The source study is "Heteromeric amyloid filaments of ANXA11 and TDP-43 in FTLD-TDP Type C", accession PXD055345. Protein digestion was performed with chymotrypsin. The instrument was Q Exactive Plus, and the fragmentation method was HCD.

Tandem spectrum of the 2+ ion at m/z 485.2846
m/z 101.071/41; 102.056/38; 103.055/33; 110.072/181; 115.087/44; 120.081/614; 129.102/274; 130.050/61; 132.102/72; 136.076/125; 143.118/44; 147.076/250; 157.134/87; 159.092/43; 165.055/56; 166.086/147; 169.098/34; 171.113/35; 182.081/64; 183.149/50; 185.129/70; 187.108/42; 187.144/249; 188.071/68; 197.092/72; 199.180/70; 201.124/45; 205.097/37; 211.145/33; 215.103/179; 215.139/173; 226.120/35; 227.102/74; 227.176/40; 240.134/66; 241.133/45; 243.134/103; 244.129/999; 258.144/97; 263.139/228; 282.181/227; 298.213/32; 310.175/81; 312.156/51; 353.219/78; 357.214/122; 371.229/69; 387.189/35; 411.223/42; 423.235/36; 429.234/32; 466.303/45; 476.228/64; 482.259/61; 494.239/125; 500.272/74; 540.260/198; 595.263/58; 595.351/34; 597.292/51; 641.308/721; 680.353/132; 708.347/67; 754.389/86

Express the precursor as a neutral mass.
By the relation M = (m/z − 1.00728) × 2, M is 968.555 Da.

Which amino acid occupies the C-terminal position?
Q, glutamine.

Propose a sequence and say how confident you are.
LESVAILPQ (prob. 0.99)

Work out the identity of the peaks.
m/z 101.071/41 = Imm-Q; 102.056/38 = Imm-E; 103.055/33 = ?; 110.072/181 = ?; 115.087/44 = ?; 120.081/614 = ?; 129.102/274 = ?; 130.050/61 = y1-NH3; 132.102/72 = ?; 136.076/125 = ?; 143.118/44 = ?; 147.076/250 = y1; 157.134/87 = ?; 159.092/43 = ?; 165.055/56 = ?; 166.086/147 = ?; 169.098/34 = ?; 171.113/35 = ?; 182.081/64 = ?; 183.149/50 = ?; 185.129/70 = ?; 187.108/42 = ?; 187.144/249 = ?; 188.071/68 = ?; 197.092/72 = ?; 199.180/70 = ?; 201.124/45 = ?; 205.097/37 = ?; 211.145/33 = ?; 215.103/179 = ?; 215.139/173 = a2; 226.120/35 = y2-H2O; 227.102/74 = y2-NH3; 227.176/40 = ?; 240.134/66 = int SVA-H2O; 241.133/45 = ?; 243.134/103 = b2; 244.129/999 = y2; 258.144/97 = int SVA; 263.139/228 = ?; 282.181/227 = ?; 298.213/32 = int AIL; 310.175/81 = ?; 312.156/51 = b3-H2O; 353.219/78 = ?; 357.214/122 = y3; 371.229/69 = int SVAI; 387.189/35 = int ESVA; 411.223/42 = b4-H2O; 423.235/36 = ?; 429.234/32 = b4; 466.303/45 = ?; 476.228/64 = ?; 482.259/61 = b5-H2O; 494.239/125 = ?; 500.272/74 = b5; 540.260/198 = ?; 595.263/58 = ?; 595.351/34 = b6-H2O; 597.292/51 = ?; 641.308/721 = ?; 680.353/132 = ?; 708.347/67 = ?; 754.389/86 = ?